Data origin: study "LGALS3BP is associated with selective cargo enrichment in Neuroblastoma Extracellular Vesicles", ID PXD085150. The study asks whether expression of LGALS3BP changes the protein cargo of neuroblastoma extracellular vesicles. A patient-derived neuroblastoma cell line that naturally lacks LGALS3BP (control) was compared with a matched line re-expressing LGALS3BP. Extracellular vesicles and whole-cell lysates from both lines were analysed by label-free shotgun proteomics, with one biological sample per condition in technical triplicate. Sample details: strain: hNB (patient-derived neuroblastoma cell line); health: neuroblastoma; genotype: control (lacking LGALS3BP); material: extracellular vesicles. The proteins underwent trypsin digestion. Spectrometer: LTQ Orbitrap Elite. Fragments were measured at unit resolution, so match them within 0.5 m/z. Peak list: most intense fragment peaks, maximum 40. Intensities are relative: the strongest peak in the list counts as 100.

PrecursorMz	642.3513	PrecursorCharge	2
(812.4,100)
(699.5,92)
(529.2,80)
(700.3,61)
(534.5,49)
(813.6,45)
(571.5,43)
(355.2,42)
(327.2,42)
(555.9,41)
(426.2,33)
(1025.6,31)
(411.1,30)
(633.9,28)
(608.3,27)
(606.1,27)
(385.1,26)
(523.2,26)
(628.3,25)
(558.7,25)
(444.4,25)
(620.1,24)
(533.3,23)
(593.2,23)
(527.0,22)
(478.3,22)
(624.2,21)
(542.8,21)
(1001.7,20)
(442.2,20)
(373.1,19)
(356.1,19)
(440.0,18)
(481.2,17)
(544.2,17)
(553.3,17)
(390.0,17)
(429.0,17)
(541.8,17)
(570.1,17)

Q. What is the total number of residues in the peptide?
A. It has 12 residues.

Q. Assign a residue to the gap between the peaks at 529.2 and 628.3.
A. The observed gap, 99.1, agrees with the residue mass of valine (V), 99.1.

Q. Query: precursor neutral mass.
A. From (m/z − 1.00728) × 2 we get 1282.688 Da.

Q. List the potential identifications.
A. {"EENVIAVPLGSR": "near certain, 99%"}

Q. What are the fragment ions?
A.
y5 529.2
y6 628.3
y7 699.5
y8 812.4
y10 1025.6
b3 373.1
b3-H2O 355.2
y8 13C 813.6